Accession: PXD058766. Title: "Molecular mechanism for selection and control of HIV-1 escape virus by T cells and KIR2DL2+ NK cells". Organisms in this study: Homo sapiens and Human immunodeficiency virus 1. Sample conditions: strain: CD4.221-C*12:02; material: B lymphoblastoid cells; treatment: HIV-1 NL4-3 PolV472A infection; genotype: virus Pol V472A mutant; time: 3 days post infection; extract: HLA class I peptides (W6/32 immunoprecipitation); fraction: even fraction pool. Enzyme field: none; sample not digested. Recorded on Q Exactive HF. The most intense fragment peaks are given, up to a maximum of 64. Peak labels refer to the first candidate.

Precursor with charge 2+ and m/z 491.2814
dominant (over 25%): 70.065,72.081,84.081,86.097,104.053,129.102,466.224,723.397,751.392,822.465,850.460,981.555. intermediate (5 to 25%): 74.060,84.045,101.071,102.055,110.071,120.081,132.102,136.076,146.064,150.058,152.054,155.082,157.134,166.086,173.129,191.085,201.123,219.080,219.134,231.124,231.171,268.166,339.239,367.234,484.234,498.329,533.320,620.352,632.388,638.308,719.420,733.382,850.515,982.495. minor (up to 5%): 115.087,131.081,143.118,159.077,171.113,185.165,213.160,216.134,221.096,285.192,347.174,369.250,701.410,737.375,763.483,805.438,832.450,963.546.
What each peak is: 132.102 [y1 +L], 231.171 [y2 +V], 498.329 [y5 +PGL], 763.483 [y7 +KH], 850.515 [y8 +S], 219.080 [b2 +MS], 347.174 [b3 +K], 484.234 [b4 +H], 638.308 [b6 +PG], 751.392 [b7 +L], 850.460 [b8 +V], 213.160 [y2-H2O], 466.224 [b4-H2O], 733.382 [b7-H2O], 832.450 [b8-H2O], 191.085 [a2], 723.397 [a7], 822.465 [a8], 981.555 [precursor], 143.118 [internal GL-CO], 155.082 [internal PG], 171.113 [internal GL], 216.134 [internal SK], 268.166 [internal PGL], 367.234 [internal PGLV], 70.065 [immonium P], 72.081 [immonium V], 84.081 [immonium K-NH3], 86.097 [immonium L/I], 104.053 [immonium M], 110.071 [immonium H]
Assignment: MSKHPGLVL
Chance of being right: 99%
Chemical formula: C44H76N12O11S
Precursor error: +0.5 ppm
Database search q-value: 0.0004
Source protein: AT-rich interactive domain-containing protein 1B (ARID1B, Q8NFD5)
Organism: Homo sapiens
Residues the ladder does not order: P5-G6